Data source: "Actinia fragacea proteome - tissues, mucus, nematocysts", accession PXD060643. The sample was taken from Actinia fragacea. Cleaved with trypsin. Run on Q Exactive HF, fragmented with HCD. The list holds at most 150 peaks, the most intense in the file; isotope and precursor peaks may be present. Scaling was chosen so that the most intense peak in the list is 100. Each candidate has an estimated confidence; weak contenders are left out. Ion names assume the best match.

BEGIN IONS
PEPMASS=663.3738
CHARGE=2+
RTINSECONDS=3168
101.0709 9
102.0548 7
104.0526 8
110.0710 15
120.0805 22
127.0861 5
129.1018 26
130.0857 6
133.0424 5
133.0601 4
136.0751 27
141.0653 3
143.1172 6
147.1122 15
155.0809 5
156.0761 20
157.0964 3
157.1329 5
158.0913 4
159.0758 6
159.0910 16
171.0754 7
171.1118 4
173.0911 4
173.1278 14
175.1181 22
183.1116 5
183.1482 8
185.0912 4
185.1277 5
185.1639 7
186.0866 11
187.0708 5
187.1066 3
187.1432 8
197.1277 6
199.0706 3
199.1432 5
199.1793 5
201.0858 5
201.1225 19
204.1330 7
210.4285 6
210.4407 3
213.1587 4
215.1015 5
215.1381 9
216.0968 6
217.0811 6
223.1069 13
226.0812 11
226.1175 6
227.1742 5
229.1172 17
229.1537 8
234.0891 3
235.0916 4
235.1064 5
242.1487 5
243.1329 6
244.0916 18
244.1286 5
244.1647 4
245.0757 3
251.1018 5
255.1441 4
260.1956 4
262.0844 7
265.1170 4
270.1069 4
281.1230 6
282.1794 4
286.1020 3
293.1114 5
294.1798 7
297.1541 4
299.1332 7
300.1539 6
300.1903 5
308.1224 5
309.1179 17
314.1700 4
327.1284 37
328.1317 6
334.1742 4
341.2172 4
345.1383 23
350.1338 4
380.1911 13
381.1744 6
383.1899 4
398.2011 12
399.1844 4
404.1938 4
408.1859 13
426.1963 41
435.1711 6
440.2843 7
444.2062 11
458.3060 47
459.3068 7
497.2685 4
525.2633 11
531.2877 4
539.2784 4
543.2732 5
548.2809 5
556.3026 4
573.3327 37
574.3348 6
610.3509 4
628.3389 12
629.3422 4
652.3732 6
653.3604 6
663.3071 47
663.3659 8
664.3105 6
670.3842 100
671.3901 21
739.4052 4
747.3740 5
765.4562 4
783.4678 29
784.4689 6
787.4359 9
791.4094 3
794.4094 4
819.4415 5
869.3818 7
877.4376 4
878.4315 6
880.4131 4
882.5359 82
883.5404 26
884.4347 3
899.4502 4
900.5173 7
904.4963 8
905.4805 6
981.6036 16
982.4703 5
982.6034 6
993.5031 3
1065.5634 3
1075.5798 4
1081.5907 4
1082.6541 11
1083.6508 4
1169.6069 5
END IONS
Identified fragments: 175.1181 -> y1 +R | 458.3060 -> y4 +GIL | 573.3327 -> y5 +N[+0.9840] | 670.3842 -> y6 +P | 783.4678 -> y7 +L | 882.5359 -> y8 +V | 981.6036 -> y9 +V | 1082.6541 -> y10 +T | 244.0916 -> b2 +EN | 345.1383 -> b3 +T | 444.2062 -> b4 +V | 543.2732 -> b5 +V | 158.0913 -> y1-NH3 | 556.3026 -> y5-NH3 | 653.3604 -> y6-NH3 | 226.0812 -> b2-H2O | 327.1284 -> b3-H2O | 426.1963 -> b4-H2O | 525.2633 -> b5-H2O | 102.0548 -> a1 | 216.0968 -> a2 | 143.1172 -> GI-CO internal | 171.1118 -> GI internal | 173.1278 -> TV-CO internal | 183.1116 -> TV-H2O internal | 185.1639 -> VL-CO internal | 199.1432 -> VV internal | 199.1793 -> IL-CO internal | 201.1225 -> TV internal | 213.1587 -> VL internal | 227.1742 -> IL internal | 270.1069 -> PN[+0.9840]G internal | 282.1794 -> TVV-H2O internal | 300.1903 -> TVV internal | 383.1899 -> LPN[+0.9840]G internal | 328.1317 -> b3-H2O 13C | 459.3068 -> y4 13C | 574.3348 -> y5 13C | 671.3901 -> y6 13C | 784.4689 -> y7 13C | 883.5404 -> y8 13C | 982.6034 -> y9 13C | 1083.6508 -> y10 13C
Putative IDs:
1. ENTVVLPN[+0.9840]GILR (prob. 0.99)
Modified residues: deamidation on N8
Calculated monoisotopic mass: 1324.7351 Da
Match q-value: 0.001
Measured neutral mass: 1324.733 Da